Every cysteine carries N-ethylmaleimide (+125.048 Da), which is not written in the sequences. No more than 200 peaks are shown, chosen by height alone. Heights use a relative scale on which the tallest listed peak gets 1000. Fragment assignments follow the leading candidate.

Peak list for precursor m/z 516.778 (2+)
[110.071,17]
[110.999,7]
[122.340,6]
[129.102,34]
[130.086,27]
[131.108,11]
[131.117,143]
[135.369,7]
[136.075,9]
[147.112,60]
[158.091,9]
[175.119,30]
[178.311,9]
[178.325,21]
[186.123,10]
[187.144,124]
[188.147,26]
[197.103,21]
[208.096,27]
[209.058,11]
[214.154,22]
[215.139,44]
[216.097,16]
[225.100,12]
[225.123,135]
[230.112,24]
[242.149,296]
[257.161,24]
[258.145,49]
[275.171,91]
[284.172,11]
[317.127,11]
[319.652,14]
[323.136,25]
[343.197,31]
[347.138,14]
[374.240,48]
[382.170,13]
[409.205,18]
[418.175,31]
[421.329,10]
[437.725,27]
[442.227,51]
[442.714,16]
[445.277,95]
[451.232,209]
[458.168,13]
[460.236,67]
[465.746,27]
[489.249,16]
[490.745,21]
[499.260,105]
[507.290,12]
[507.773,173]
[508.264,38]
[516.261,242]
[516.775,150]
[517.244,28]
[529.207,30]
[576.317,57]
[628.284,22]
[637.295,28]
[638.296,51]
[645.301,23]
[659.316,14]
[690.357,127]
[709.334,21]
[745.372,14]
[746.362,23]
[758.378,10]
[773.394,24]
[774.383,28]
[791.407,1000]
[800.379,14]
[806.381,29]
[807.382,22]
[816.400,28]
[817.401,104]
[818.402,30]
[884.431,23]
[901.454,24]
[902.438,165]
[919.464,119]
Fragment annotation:
y1-H2O 129.102
y1-NH3 130.086
y1 147.112
a2 214.154
internal TN 216.097
b2-NH3 225.123
internal QT 230.112
b2 242.149
y2-H2O 257.161
y2-NH3 258.145
y2 275.171
internal NMA 317.127
b3 343.197
internal TNM 347.138
y3 374.240
internal TNMA 418.175
y4 445.277
y8-H2O++ 451.232
y8++ 460.236
parent-H2O++ 507.773
parent-NH3++ 508.264
parent++ 516.775
y5 576.317
b6 659.316
y6 690.357
b7 758.378
y7-H2O 773.394
y7-NH3 774.383
y7 791.407
y8-H2O 901.454
y8-NH3 902.438
y8 919.464
Top candidate: IQTNMAVQK
Confidence: 99%
Bonds covered: 8 of 8 | Order not shown by the fragments: none

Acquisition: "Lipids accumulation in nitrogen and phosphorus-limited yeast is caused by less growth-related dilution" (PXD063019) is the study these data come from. Species listed for the study: Yarrowia lipolytica and Rhodotorula toruloides. The sample: strain: IFO0880; material: cells; method: label-free data-dependent acquisition, Orbitrap Fusion Lumos. Proteolysis was carried out with trypsin. Precursor fragmentation: HCD.